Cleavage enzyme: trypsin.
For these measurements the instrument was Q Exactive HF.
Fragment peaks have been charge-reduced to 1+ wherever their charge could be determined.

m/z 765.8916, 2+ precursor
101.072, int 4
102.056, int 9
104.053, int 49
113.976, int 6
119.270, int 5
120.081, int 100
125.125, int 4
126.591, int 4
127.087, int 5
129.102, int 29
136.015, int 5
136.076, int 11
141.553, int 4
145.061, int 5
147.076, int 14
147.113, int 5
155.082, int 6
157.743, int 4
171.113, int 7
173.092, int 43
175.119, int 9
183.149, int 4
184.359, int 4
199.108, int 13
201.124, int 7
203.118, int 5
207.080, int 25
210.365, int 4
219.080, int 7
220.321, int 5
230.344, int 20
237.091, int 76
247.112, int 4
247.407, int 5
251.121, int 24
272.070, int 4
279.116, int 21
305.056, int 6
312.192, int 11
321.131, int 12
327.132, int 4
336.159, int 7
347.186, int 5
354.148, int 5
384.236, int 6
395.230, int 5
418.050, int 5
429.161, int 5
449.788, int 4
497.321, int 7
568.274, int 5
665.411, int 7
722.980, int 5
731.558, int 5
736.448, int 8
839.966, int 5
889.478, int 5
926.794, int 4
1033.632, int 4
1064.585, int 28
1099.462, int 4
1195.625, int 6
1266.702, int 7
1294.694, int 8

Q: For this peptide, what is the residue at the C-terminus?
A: Alanine (A).

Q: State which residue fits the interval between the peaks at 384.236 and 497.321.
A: Delta = 113.085; match: leucine or isoleucine (L/I) (residue mass 113.084).

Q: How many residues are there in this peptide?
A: 15 residues.

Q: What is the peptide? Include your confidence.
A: LNRLPAAGVGDMVM(+15.99)A
Probability correct: 99%

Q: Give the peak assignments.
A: {"237.091": "y(2)", "336.159": "y(3)", "384.236": "b(3)", "497.321": "b(4)", "665.411": "b(6)", "736.448": "b(7)", "1064.585": "b(11)", "1195.625": "b(12)", "1294.694": "b(13)", "173.092": "y(2)-CH4SO", "219.080": "y(2)-H2O", "1266.702": "a(13)", "104.053": "imm. M"}